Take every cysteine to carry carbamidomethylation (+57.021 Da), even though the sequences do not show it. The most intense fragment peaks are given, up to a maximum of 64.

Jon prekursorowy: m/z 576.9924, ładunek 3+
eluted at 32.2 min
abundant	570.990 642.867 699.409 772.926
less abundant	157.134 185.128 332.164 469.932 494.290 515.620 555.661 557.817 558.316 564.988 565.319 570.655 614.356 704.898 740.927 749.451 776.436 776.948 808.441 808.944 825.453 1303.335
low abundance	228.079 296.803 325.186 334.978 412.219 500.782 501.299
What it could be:
#1 LAM[+15.9949]LGLNSMRPIVAAR (0.90)
Elemental formula: C74H133N23O20S2; Theoretical neutral mass: 1727.9539 Da; Backbone bonds with an ion: 7 of 15; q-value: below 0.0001; Protein match: Acyl-CoA dehydrogenase (mmgC3, A0A0D8FUZ2); Precursor neutral mass: 1727.955 Da; Residues the ladder does not order: S8-R16
Assignments: 500.782 y9 2+ | 557.817 y10 2+ | 614.356 y11 2+ | 642.867 y12 2+ | 699.409 y13 2+ | 772.926 y14 2+ | 515.620 y14 3+ | 808.441 y15 2+ | 185.128 b2 | 332.164 b3 | 740.927 y14-CH4SO 2+ | 157.134 a2 | 555.661 parent-CH4SO 3+ | 570.990 parent-H2O 3+ | 558.316 y10 2+ isotope | 808.944 y15 2+ isotope

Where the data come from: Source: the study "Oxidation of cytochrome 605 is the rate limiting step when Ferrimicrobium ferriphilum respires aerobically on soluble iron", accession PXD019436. Sample source (organism): Ferrimicrobium acidiphilum DSM 19497. Proteins were proteolysed with trypsin. Acquired on Orbitrap Fusion with HCD.